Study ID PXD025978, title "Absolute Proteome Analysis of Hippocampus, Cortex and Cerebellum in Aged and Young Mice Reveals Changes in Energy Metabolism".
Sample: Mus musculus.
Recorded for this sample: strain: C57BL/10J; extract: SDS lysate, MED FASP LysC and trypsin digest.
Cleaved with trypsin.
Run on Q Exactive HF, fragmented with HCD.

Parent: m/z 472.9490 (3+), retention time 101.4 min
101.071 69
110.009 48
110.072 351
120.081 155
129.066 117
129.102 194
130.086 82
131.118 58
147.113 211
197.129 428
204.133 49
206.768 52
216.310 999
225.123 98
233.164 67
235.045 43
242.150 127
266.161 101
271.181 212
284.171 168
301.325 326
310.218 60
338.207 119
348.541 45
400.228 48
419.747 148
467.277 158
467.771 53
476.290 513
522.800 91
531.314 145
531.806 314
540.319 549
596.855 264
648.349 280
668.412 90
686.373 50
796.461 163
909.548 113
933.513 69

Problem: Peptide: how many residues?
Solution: Its length is 12 residues.

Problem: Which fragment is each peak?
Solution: {"y1 +K": 147.113, "y2 +H": 284.171, "y7++": 419.747, "y8++ +L": 476.290, "y9++ +Q": 540.319, "y10++ +L": 596.855, "b2 +[Gln->pyro-Glu]-QI": 225.123, "b3 +L": 338.207, "y1-H2O": 129.102, "y1-NH3": 130.086, "y2-H2O": 266.161, "y8-NH3++": 467.771, "y9-H2O++": 531.314, "y9-NH3++": 531.806, "a2": 197.129, "prec-NH3+++": 467.277, "internal LQ": 242.150, "Q immonium": 101.071, "H immonium": 110.072}

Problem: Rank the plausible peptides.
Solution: [Gln->pyro-Glu]-QILQLARDLVHK (prob. 99%)

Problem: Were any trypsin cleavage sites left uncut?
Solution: Number missed: 1, directly after R7.

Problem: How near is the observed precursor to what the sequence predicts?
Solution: By calculation the m/z is 472.9489, which means an error of +0.2 ppm.

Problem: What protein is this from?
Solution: Small G protein signaling modulator 1 (Sgsm1, Q8BPQ7), residues 1074 to 1085.